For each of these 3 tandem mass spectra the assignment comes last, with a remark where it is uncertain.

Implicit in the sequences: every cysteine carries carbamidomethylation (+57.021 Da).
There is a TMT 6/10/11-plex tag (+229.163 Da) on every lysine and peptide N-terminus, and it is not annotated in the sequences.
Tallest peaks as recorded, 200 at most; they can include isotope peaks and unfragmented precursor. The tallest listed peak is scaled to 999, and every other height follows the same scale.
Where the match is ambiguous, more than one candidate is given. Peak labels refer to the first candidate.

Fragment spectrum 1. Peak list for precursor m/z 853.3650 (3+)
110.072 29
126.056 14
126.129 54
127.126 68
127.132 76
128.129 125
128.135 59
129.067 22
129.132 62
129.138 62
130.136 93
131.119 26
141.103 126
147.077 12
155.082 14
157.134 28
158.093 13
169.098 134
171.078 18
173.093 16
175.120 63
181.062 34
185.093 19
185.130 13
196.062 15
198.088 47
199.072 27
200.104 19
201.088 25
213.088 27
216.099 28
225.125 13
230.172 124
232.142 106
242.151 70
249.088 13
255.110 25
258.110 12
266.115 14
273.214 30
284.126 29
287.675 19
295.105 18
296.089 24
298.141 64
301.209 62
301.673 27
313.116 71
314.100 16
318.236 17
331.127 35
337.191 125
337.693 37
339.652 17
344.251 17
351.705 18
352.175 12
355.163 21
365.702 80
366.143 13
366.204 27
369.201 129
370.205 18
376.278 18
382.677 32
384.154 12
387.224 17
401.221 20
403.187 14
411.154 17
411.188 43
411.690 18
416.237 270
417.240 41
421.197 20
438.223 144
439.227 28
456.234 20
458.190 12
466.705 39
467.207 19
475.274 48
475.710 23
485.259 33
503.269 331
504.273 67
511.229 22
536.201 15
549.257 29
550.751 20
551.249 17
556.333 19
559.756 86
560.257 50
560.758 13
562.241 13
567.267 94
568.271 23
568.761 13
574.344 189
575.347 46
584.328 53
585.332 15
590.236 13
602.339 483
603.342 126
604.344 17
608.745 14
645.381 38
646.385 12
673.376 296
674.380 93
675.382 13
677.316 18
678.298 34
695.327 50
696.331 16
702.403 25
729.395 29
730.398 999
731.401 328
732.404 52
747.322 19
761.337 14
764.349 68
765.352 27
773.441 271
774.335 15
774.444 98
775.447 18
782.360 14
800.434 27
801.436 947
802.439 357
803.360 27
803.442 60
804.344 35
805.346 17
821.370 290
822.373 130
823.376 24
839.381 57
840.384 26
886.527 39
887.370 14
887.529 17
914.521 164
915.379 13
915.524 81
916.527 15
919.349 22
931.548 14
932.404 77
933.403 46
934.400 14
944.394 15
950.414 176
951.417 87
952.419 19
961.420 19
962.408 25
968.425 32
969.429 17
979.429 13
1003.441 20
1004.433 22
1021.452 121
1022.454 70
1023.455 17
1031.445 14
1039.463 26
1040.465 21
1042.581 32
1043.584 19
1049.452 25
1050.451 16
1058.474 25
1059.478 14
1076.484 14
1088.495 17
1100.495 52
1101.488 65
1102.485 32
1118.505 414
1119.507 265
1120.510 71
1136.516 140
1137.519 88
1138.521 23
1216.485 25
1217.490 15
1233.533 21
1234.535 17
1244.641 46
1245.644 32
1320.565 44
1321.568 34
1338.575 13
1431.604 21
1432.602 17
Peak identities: y1 +R = 175.120 | y2 +G = 232.142 | y3 +H = 369.201 | y4 +S(ph) = 536.201 | b1 +A = 301.209 | b2 +D = 416.237 | b3 +S = 503.269 | b4 +V = 602.339 | b5 +A = 673.376 | b6 +G = 730.398 | b7 +A = 801.436 | b8 +I = 914.521 | b9 +Q = 1042.581 | y1-NH3 = 158.093 | y3-NH3 = 352.175 | y4-H3PO4 = 438.223 | y5-H3PO4 = 567.267 | y6-H3PO4 = 695.327 | y7-H3PO4 = 782.360 | y8-H3PO4 = 839.381 | y8-H2O = 919.349 | y9-H3PO4 = 968.425 | y10-H3PO4 = 1039.463 | y11-H3PO4 = 1136.516 | y11-H2O = 1216.485 | y11-H3PO4^2+ = 568.761 | y11-H2O^2+ = 608.745 | y19-H3PO4^2+ = 979.429 | b3-H2O = 485.259 | b4-H2O = 584.328 | a1 = 273.214 | a3 = 475.274 | a4 = 574.344 | a5 = 645.381 | a6 = 702.403 | a7 = 773.441 | a8 = 886.527 | int(AG) = 129.067 | int(PA-CO) = 141.103 | int(AI-CO) = 157.134 | int(PA) = 169.098 | int(AE-CO) = 173.093 | int(DP-CO) = 185.093 | int(AI) = 185.130 | int(SQ-H2O) = 198.088 | int(AGA) = 200.104 | int(AE) = 201.088 | int(DP) = 213.088 | int(SQ) = 216.099 | int(IQ) = 242.151 | int(QE) = 258.110 | int(DPA) = 284.126 | int(PAE) = 298.141 | int(PAEG) = 355.163 | int(GAIQ) = 370.205 | H immonium = 110.072 | cleaved tag = 230.172 | reporter = 126.129 | reporter = 127.126 | reporter = 127.132 | reporter = 128.129 | reporter = 128.135 | reporter = 129.132 | reporter = 129.138 | reporter = 130.136 | b2 isotope = 417.240 | y4-H3PO4 isotope = 439.227 | b3 isotope = 504.273 | y5-H3PO4 isotope = 568.271 | a4 isotope = 575.347 | b4-H2O isotope = 585.332 | b4 isotope = 603.342 | b4 2nd isotope = 604.344 | a5 isotope = 646.385 | b5 isotope = 674.380 | b5 2nd isotope = 675.382 | y6-H3PO4 isotope = 696.331 | b6 isotope = 731.401 | b6 2nd isotope = 732.404 | a7 isotope = 774.444 | a7 2nd isotope = 775.447 | b7 isotope = 802.439 | b7 2nd isotope = 803.442 | y8-H3PO4 isotope = 840.384 | a8 isotope = 887.529 | b8 isotope = 915.524 | b8 2nd isotope = 916.527 | y9-H3PO4 isotope = 969.429 | y10-H3PO4 isotope = 1040.465 | b9 isotope = 1043.584 | y11-H3PO4 isotope = 1137.519 | y11-H3PO4 2nd isotope = 1138.521 | y11-H2O isotope = 1217.490
Proposed peptide: ADSVAGAIQS(ph)DPAEGSQES(ph)HGR
Reliability: probable, 95%
Runners-up: none in contention
Molecular formula: C94[13C]4H159N30[15N]O45P2 | Precursor error: +1.8 ppm | From protein: Receptor-type tyrosine-protein phosphatase N2 (Ptprn2, P80560) | Measured neutral mass: 2557.073 Da

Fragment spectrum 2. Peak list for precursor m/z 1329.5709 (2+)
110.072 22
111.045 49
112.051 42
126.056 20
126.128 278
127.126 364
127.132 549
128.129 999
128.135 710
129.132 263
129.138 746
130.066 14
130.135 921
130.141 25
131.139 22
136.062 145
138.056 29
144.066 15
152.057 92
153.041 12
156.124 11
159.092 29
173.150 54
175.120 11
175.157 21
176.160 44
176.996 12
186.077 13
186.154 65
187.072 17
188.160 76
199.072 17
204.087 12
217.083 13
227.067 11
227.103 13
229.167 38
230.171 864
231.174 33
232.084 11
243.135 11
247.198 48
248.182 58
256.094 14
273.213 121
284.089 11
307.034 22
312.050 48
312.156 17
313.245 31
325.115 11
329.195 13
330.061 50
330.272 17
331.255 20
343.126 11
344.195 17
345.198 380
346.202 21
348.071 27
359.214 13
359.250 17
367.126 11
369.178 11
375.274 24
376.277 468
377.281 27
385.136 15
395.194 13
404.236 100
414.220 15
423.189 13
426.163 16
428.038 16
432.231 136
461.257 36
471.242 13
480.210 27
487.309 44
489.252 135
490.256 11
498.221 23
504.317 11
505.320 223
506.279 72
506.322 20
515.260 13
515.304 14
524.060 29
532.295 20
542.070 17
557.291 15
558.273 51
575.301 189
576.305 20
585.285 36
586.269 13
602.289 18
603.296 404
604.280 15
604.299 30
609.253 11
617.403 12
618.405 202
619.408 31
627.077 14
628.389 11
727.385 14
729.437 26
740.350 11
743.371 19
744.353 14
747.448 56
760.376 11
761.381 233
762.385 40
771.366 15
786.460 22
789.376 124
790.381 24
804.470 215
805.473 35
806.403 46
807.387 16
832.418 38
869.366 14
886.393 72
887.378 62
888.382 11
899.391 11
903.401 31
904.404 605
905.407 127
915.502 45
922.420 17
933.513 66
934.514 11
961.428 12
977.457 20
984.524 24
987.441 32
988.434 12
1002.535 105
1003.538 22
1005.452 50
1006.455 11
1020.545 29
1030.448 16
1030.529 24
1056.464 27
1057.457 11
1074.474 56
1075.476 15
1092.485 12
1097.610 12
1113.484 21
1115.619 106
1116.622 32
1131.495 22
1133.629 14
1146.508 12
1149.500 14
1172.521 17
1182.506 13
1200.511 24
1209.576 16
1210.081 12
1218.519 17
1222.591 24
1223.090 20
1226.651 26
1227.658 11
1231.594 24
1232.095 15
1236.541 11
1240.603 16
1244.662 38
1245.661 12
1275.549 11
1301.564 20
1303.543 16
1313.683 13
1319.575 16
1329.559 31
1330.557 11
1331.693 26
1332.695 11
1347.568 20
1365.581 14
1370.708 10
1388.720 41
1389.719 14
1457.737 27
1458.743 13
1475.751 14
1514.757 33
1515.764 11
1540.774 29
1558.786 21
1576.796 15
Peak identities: y1 +K = 376.277 | y2 +E = 505.320 | y3 +L = 618.405 | y4 +E = 747.448 | y5 +G = 804.470 | y6 +E = 933.513 | b1 +D = 345.198 | b2 +S = 432.231 | b3 +G = 489.252 | b4 +N = 603.296 | b5 +W = 789.376 | b6 +D = 904.404 | b7 +T = 1005.452 | y1-NH3 = 359.250 | y2-H2O = 487.309 | y4-H2O = 729.437 | y5-H2O = 786.460 | y6-H2O = 915.502 | y7-H3PO4 = 1002.535 | y8-H3PO4 = 1115.619 | y9-H3PO4 = 1244.662 | y10-H3PO4 = 1331.693 | y11-H3PO4 = 1388.720 | y13-NH3^2+ = 869.366 | b2-H2O = 414.220 | b3-H2O = 471.242 | b4-H2O = 585.285 | b4-NH3 = 586.269 | b5-H2O = 771.366 | b6-H2O = 886.393 | b6-NH3 = 887.378 | b7-H2O = 987.441 | b8-H3PO4 = 1074.474 | b9-H3PO4 = 1131.495 | b10-H3PO4 = 1218.519 | b11-H3PO4 = 1347.568 | a2 = 404.236 | a3 = 461.257 | a4 = 575.301 | a5 = 761.381 | a7 = 977.457 | precursor^2+ = 1329.559 | int(EG) = 187.072 | int(DT-H2O) = 199.072 | int(DT) = 217.083 | int(EL) = 243.135 | W immonium = 159.092 | cleaved tag = 230.171 | reporter = 126.128 | reporter = 127.126 | reporter = 127.132 | reporter = 128.129 | reporter = 128.135 | reporter = 129.132 | reporter = 129.138 | reporter = 130.135 | reporter = 130.141 | reporter = 131.139 | cleaved tag isotope = 231.174 | b1 isotope = 346.202 | y1 isotope = 377.281 | b3 isotope = 490.256 | y2 isotope = 506.322 | a4 isotope = 576.305 | b4 isotope = 604.299 | y3 isotope = 619.408 | a5 isotope = 762.385 | b5 isotope = 790.381 | y5 isotope = 805.473 | b6-NH3 isotope = 888.382 | b6 isotope = 905.407 | y6 isotope = 934.514 | b7-H2O isotope = 988.434 | y7-H3PO4 isotope = 1003.538 | b7 isotope = 1006.455 | b8-H3PO4 isotope = 1075.476 | y8-H3PO4 isotope = 1116.622 | y9-H3PO4 isotope = 1245.661 | y10-H3PO4 isotope = 1332.695 | y11-H3PO4 isotope = 1389.719
Proposed peptide: DSGNWDTS(ph)GSELS(ph)EGELEK
Reliability: probable, 95%
Runners-up: none in contention
Molecular formula: C99[13C]8H168N24[15N]2O48P2 | Precursor error: +3.2 ppm | From protein: Pre-mRNA-processing factor 40 homolog A (Prpf40a, Q9R1C7) | Measured neutral mass: 2657.127 Da

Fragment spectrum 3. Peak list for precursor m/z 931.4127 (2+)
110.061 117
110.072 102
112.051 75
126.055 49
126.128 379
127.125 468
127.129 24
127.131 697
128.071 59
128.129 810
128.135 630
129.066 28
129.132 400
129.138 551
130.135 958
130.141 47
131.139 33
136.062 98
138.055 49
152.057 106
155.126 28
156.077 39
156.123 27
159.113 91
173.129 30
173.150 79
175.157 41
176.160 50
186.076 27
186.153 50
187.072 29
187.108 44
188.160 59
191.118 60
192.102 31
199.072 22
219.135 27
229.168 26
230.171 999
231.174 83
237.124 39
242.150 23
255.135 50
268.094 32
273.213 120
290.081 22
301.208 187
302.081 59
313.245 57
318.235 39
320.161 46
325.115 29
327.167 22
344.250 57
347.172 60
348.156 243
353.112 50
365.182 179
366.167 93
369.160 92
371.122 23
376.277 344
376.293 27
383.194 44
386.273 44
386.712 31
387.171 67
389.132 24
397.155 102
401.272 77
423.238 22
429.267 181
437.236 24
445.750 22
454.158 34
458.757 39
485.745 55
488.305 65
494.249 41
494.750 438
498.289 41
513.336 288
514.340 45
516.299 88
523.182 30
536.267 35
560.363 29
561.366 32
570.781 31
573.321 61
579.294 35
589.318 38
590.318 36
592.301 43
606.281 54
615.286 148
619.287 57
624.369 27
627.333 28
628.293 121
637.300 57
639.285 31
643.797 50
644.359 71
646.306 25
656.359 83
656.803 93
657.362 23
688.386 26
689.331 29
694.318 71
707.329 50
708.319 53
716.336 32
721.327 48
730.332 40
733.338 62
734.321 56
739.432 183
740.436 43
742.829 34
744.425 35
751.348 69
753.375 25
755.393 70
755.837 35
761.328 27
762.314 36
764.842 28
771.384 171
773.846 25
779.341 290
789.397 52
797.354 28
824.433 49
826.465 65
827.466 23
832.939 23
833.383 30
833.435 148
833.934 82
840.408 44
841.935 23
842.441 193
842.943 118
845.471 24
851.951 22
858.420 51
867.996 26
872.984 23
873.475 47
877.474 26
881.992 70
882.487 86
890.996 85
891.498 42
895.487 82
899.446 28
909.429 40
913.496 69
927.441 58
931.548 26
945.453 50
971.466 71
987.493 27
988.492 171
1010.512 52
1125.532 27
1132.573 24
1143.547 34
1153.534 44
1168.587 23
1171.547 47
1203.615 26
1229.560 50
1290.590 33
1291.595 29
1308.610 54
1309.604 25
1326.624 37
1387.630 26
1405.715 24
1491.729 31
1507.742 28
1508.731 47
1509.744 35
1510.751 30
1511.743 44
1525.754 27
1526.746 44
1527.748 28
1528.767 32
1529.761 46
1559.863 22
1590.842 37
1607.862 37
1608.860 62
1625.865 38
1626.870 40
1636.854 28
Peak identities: y1 +K = 376.277 | y2 +H = 513.336 | y4 +PE = 739.432 | y5 +S = 826.465 | b1 +A = 301.208 | b2 +Q = 429.267 | b3 +S = 516.299 | b4 +G = 573.321 | y3-H2O = 624.369 | y6-H3PO4 = 895.487 | y7-H3PO4 = 1010.512 | b3-H2O = 498.289 | b5-H3PO4 = 656.359 | b6-H3PO4 = 771.384 | a1 = 273.213 | a2 = 401.272 | a3 = 488.305 | H immonium = 110.072 | cleaved tag = 230.171 | reporter = 126.128 | reporter = 127.125 | reporter = 127.129 | reporter = 127.131 | reporter = 128.129 | reporter = 128.135 | reporter = 129.132 | reporter = 129.138 | reporter = 130.135 | reporter = 130.141 | reporter = 131.139 | cleaved tag isotope = 231.174 | y2 isotope = 514.340 | b5-H3PO4 isotope = 657.362 | y4 isotope = 740.436 | y5 isotope = 827.466
Proposed peptide: AQSGT(ph)DS(ph)SPEHK
Reliability: possible, 50%
Runners-up: AQSGT(ph)DSS(ph)PEHK, possible, 45%
From protein: Serine/arginine repetitive matrix protein 2 (Srrm2, Q8BTI8) | Measured neutral mass: 1860.811 Da

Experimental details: Species of origin: Mus musculus.